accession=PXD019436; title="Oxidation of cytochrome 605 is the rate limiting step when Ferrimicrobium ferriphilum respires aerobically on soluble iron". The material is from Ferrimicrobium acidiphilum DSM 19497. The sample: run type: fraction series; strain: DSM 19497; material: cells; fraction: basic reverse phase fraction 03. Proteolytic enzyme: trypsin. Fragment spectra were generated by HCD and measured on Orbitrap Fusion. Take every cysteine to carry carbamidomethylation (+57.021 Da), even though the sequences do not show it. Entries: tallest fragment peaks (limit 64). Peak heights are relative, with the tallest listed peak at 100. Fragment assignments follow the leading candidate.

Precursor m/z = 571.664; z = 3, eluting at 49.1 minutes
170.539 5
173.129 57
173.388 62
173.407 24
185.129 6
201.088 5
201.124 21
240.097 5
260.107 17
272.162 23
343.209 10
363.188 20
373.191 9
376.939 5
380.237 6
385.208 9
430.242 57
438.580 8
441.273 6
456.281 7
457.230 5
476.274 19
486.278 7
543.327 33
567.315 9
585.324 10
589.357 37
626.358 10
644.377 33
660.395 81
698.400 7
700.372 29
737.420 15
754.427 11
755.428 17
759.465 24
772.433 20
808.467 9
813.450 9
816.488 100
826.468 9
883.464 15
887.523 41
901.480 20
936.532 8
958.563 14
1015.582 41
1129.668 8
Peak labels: 363.188: y3 +SEK; 476.274: y4 +L; 589.357: y5 +L; 660.395: y6 +A; 759.465: y7 +V; 380.237: y7^2; 816.488: y8 +G; 887.523: y9 +A; 958.563: y10 +A; 1015.582: y11 +G; 201.124: b2 +SI; 272.162: b3 +A; 456.281: b5 +LA; 585.324: b6 +E; 698.400: b7 +L; 755.428: b8 +G; 826.468: b9 +A; 567.315: b6-18; 737.420: b8-18; 808.467: b9-18; 173.129: a2; 185.129: IA internal; 201.088: AE internal; 385.208: ALAE internal
Best candidate: SIALAELGAAGVALLSEK
Probability: 99%
Calculated mass: 1711.9720 Da
Matched intensity: 59%
Cleavages seen: 13 of 17
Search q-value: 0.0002
Source protein: Short chain dehydrogenase (FEAC_14400, A0A0D8FU45)
Neutral mass: 1711.970 Da
Order not shown by the fragments: S1-I2, L4-A5, S16-K18
Apparently also in the isolation window: MQIIDVIEQTISAPR, charge 3, m/z 571.98; its peaks: 260.107: b2; 343.209: y3; 373.191: b3; 430.242: y4; 486.278: b4; 543.327: y5; 644.377: y6; 700.372: b6; 772.433: y7; 901.480: y8